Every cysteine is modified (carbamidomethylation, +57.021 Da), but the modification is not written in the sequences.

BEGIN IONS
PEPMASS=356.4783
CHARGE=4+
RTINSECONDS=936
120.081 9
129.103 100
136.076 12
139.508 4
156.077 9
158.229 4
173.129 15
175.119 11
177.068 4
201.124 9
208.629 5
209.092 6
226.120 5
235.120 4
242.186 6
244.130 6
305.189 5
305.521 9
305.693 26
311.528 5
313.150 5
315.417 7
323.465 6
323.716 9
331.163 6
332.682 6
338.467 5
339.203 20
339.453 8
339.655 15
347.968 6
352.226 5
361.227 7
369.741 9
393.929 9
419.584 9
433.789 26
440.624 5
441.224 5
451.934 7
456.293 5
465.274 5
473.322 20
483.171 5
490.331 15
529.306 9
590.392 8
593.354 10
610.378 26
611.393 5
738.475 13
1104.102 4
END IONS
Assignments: 473.322 -> y4, 610.378 -> y5 +H, 305.693 -> y5++, 738.475 -> y6 +K, 369.741 -> y6++, 433.789 -> y7++ +K, 490.331 -> y8++ +L, 590.392 -> y10++ +SL, 393.929 -> y10+++, 244.130 -> b2 +DK, 331.163 -> b3 +S, 456.293 -> y4-NH3, 593.354 -> y5-NH3, 361.227 -> y6-NH3++, 226.120 -> b2-H2O, 313.150 -> b3-H2O, 352.226 -> p-NH3++++
Possible identities:
#1 DKSLLKKHIRKG (firm)
Mods: none
Calculated mass: 1421.8831 Da
Precursor error: +0.7 ppm
Explained intensity: 36%
Backbone bonds with an ion: 7 of 11
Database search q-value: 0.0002
Taxon: Trichoplusia ni
Neutral mass: 1421.884 Da
Order not fixed by the main ion series: D1-K2, I9-G12

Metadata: Sample species: Trichoplusia ni. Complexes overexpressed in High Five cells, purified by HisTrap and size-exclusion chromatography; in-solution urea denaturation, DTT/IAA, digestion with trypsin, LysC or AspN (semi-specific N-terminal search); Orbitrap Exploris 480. The sample: strain: High Five cells; material: purified recombinant human UBR4/KCMF1/CALM1 complex with copurified insect proteins; extract: HisTrap affinity and size-exclusion purification. The sample was digested using Asp-N. Spectra from Orbitrap Exploris 480, fragmentation method HCD.